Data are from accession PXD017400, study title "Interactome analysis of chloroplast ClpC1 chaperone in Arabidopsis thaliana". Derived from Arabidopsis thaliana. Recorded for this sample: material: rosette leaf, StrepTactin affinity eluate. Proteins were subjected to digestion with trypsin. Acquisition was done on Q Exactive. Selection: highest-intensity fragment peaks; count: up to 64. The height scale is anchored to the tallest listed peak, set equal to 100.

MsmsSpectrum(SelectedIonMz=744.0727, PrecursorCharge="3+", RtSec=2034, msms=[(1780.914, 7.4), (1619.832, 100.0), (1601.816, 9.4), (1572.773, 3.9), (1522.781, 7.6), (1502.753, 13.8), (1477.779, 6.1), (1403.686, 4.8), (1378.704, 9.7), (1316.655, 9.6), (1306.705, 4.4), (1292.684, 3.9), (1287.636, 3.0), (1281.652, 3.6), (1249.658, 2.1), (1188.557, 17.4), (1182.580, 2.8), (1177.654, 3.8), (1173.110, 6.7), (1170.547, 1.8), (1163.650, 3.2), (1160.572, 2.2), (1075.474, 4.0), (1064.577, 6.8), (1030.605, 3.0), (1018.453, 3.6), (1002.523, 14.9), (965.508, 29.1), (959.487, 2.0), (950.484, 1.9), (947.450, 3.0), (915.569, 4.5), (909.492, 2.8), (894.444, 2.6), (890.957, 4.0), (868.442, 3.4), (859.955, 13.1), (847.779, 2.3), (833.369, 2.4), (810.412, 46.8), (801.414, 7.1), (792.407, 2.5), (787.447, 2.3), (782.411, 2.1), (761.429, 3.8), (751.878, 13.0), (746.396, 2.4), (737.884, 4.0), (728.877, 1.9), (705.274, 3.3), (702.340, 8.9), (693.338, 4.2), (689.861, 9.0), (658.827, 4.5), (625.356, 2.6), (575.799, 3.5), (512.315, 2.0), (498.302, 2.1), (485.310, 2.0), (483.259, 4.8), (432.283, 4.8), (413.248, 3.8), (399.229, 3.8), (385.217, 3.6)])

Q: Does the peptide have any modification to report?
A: Modifications to report: none.

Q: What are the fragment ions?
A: 432.28 is y4+ | 915.57 is y9+ | 1030.61 is y10+ | 1177.65 is y11+ | 1306.71 is y12+ | 1522.78 is y14+ | 1619.83 is y15+ | 810.41 is y15++ | 859.96 is y16++ | 909.49 is y17++ | 1002.52 is y19++ | 512.32 is b5+ | 1601.82 is y15-H2O+ | 801.41 is y15-H2O++ | 1780.91 is b17-H2O+ | 890.96 is b17-H2O++ | 705.27 is int PSEEFD

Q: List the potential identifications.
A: IIADVVPSEEFDKNAGIKSVV
How sure: confident

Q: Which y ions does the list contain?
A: y4, y9, y10, y11, y12, y14, y15, y16, y17 and y19.